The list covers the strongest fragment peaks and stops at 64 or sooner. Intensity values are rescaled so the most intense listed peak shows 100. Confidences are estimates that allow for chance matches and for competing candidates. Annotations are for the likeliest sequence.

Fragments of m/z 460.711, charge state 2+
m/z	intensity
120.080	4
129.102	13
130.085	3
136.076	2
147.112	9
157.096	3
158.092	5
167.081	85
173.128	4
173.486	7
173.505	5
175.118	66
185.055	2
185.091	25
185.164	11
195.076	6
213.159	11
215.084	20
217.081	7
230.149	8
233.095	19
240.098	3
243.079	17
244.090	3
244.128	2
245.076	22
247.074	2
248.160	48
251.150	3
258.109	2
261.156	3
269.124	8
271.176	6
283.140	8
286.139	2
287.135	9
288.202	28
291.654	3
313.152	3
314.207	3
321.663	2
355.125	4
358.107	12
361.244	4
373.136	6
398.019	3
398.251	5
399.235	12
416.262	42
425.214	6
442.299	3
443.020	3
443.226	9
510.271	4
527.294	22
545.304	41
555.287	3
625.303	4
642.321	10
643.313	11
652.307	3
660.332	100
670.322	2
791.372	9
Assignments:
175.118  y1 +R
288.202  y2 +I
416.262  y3 +Q
545.304  y4 +E
660.332  y5 +D
791.372  y6 +M
158.092  y1-NH3
271.176  y2-NH3
398.251  y3-H2O
399.235  y3-NH3
527.294  y4-H2O
642.321  y5-H2O
321.663  y5-H2O 2+
243.079  b2-H2O
358.107  b3-H2O
233.095  a2
217.081  internal DE-CO
240.098  internal EQ-H2O
245.076  internal DE
247.074  internal MD
258.109  internal EQ
355.125  internal DEQ-H2O
373.136  internal DEQ
Peptide call: EMDEQIR
Assignment confidence: high, 99%
Modifications: none; Theoretical neutral mass: 919.4069 Da; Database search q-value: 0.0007; Observed mass: 919.407 Da; Residues whose order the peaks leave open: none

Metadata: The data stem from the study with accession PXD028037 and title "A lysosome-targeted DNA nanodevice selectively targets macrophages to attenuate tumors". The sample is from Mus musculus. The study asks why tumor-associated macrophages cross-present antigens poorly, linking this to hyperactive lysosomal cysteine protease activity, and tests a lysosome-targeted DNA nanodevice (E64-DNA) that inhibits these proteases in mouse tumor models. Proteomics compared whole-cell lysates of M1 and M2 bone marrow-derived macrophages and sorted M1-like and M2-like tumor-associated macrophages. The protein sample was treated with trypsin for digestion. These are HCD spectra acquired on Orbitrap Fusion Lumos.